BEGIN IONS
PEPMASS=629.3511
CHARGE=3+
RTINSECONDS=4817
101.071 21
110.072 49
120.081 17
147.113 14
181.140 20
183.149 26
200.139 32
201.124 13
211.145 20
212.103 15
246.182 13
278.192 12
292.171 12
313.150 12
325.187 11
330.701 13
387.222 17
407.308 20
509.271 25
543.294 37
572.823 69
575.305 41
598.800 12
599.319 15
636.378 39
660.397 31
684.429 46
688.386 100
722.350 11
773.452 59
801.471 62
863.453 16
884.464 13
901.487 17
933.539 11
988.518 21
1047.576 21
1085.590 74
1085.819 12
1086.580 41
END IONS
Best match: R[+6.0201]EPWLLPSQHNDIIR[+6.0201]
How sure: 99%
Other contenders: nothing close
Formula: C72[13C]12H132N26O23
Monoisotopic mass: 1885.0361 Da
Intensity explained: 55%
Cleavages seen: 9 of 14
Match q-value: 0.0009
Measured neutral mass: 1885.031 Da
Peak assignments: 181.140 is y_1, 407.308 is y_3, 636.378 is y_5, 387.222 is y_6++, 901.487 is y_7, 1085.590 is y_9, 543.294 is y_9++, 292.171 is b_2, 575.305 is b_4, 688.386 is b_5, 801.471 is b_6, 884.464 is y_7-NH3, 660.397 is a_5, 183.149 is LP-CO internal, 211.145 is LP internal, 313.150 is PSQ internal, 101.071 is imm. Q, 110.072 is imm. H

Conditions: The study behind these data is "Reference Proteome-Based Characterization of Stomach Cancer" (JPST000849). The sample analysed here came from Homo sapiens. Experimental condition: strain: SNU-1; material: cells; health: stomach cancer; fraction: fraction 7. Peptides were produced with trypsin as the protease. Recorded with HCD fragmentation (instrument: Q Exactive).